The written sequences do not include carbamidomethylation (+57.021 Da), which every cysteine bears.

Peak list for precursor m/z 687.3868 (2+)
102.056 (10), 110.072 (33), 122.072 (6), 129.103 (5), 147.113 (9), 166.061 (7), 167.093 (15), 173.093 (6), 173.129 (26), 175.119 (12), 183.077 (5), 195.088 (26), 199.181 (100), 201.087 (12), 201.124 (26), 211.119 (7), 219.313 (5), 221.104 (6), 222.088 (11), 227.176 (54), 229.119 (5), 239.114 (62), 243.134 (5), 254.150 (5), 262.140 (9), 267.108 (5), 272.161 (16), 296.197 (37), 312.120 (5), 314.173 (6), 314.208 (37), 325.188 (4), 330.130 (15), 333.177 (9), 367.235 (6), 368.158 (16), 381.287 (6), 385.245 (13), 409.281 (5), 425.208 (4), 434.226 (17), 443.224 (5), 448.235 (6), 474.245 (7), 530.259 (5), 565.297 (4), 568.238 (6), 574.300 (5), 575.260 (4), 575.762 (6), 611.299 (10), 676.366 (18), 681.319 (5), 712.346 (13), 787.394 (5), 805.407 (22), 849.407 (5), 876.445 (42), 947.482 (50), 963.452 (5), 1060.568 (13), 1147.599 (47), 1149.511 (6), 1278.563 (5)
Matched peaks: 147.113 -> y1, 262.140 -> y2, 333.177 -> y3, 434.226 -> y4, 676.366 -> y5, 805.407 -> y6, 876.445 -> y7, 947.482 -> y8, 474.245 -> y8(2+), 1060.568 -> y9, 1147.599 -> y10, 574.300 -> y10(2+), 227.176 -> b2, 314.208 -> b3, 129.103 -> y1-18, 787.394 -> y6-18, 565.297 -> y10-18(2+), 296.197 -> b3-18, 409.281 -> b4-18, 199.181 -> a2, 173.093 -> internal TA, 173.129 -> internal LS-28, 183.077 -> internal AE-18, 201.087 -> internal AE, 201.124 -> internal LS, 254.150 -> internal SLA-18, 272.161 -> internal SLA, 385.245 -> internal LSLA, 443.224 -> internal AEK[+114.0429], 530.259 -> internal K[+114.0429]TAD, 102.056 -> imm. E
Rank 1: ILSLAAEK[+114.0429]TADK
Confidence: 99%
Elemental formula: C59H104N16O21 | Calculated monoisotopic mass: 1372.7562 Da | Precursor mass error: +2.1 ppm | Explained intensity: 65% | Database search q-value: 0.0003 | Protein's organism: Homo sapiens | Order taken from the database: none
Looks chimeric with: THEAEIVEGENHTYCIR (3+, m/z 686.65): 175.119 -> y1, 239.114 -> b2, 368.158 -> b3, 448.235 -> y3, 568.238 -> b5, 611.299 -> y4, 681.319 -> b6, 712.346 -> y5, 849.407 -> y6, 963.452 -> y7, 1149.511 -> y9, 1278.563 -> y10

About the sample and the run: Taxon: Homo sapiens. The study develops a data-independent acquisition workflow for antibody-enriched diGly (ubiquitin remnant) peptides and applies it to TNF signaling and the circadian ubiquitinome in human cell lines. Recorded for this sample: strain: U2OS; material: cells; treatment: MG132 (proteasome inhibitor); dose: 10 µM; time: 4 h; medium: DMEM with 10% fetal bovine serum; extract: diGly (K-ε-GG) antibody enrichment; fraction: pool P2. Enzyme: trypsin. The spectra come from Q Exactive, and fragmentation was by HCD.